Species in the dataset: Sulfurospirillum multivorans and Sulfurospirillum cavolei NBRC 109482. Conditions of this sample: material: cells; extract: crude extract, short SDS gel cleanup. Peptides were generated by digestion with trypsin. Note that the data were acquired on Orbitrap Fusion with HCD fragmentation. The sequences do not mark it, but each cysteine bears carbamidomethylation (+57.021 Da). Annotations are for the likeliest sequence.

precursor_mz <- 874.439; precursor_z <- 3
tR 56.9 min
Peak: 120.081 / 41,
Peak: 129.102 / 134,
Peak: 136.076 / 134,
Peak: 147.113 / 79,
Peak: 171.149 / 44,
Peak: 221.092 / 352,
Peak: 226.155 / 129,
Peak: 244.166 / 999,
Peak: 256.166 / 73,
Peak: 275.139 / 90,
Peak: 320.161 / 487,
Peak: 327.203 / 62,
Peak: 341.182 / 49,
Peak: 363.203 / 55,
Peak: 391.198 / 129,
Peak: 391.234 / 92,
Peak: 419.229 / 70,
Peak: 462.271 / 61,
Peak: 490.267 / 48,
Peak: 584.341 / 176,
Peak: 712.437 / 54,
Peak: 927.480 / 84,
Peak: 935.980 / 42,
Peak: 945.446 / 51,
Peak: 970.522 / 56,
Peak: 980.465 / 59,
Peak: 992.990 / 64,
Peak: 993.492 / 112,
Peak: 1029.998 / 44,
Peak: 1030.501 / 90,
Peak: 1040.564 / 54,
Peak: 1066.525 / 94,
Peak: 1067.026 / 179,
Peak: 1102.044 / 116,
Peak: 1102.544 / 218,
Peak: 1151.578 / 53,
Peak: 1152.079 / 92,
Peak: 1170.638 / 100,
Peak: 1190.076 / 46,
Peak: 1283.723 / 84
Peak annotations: immonium F (120.081); y_1-H2O (129.102); immonium Y (136.076); y_1 (147.113); b_2 (221.092); y_2-H2O (226.155); y_2 (244.166); GVV internal (256.166); b_3 (320.161); NVL internal (327.203); y_3-H2O (341.182); a_4 (391.234); b_4 (419.229); a_5 (462.271); b_5 (490.267); y_5 (584.341); y_6 (712.437); y_8 (970.522); y_17^2 (992.990); y_17^2 isotope (993.492); y_18^2 (1066.525); y_18^2 isotope (1067.026); y_19^2 (1102.044); y_19^2 isotope (1102.544); y_20^2 (1151.578); y_20^2 isotope (1152.079); y_10 (1170.638); y_11 (1283.723)
Sequence: YGVVAFDEEDNVLSLEEKPKDPK
Confidence in the match: 99%
Next best: none
From protein: Glucose-1-phosphate thymidylyltransferase (rfbA2, A0AA86AQ93); Residues: 146-168; Species: Sulfurospirillum multivorans; Neutral mass: 2620.295 Da; Residues the ladder does not order: Y1-G2, D7-V12, S14-L15, P19-D21